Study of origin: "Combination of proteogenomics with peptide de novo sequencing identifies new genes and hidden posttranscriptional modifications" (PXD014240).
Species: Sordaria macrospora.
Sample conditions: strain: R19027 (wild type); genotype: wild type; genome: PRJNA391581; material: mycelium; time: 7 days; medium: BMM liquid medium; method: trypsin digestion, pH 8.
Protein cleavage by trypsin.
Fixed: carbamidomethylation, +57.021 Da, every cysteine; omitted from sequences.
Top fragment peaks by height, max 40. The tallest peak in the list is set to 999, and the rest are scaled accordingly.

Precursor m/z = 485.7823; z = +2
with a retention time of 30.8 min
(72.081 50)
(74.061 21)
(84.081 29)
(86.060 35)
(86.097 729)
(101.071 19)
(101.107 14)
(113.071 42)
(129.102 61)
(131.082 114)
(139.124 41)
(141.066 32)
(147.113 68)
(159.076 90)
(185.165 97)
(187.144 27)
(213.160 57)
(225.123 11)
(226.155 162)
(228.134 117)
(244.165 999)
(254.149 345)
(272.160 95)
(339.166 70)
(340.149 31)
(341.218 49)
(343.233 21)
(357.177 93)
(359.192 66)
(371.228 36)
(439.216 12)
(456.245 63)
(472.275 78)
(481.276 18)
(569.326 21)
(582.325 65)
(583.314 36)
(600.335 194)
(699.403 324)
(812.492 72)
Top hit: GTIVQIDPK (99%)
Elemental formula: C43H75N11O14 | Monoisotopic mass: 969.5495 Da | Precursor mass error: +0.6 ppm | Matched intensity: 94% | Backbone bonds with an ion: 7 of 8 | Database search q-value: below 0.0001 | Source protein: Eukaryotic translation initiation factor 3 subunit J (HCR1, A0A8S8ZQS6) | Protein positions: 140-148 | Species: Sordaria macrospora | Measured neutral mass: 969.550 Da | Residues whose order the peaks leave open: G1-T2
Assignments:
  72.081 imm. V
  74.061 imm. T
  84.081 imm. K-NH3
  86.097 imm. L/I
  101.071 imm. Q
  101.107 imm. K
  129.102 y1-H2O
  131.082 a2
  141.066 b2-H2O
  147.113 y1
  159.076 b2
  185.165 internal-IV-CO
  213.160 internal-IV
  226.155 y2-H2O
  228.134 internal-VQ
  244.165 y2
  254.149 b3-H2O
  272.160 b3
  341.218 internal-IVQ
  343.233 a4
  357.177 internal-QID
  359.192 y3
  371.228 b4
  456.245 internal-VQID
  472.275 y4
  481.276 b5-H2O
  582.325 y5-H2O
  583.314 y5-NH3
  600.335 y5
  699.403 y6
  812.492 y7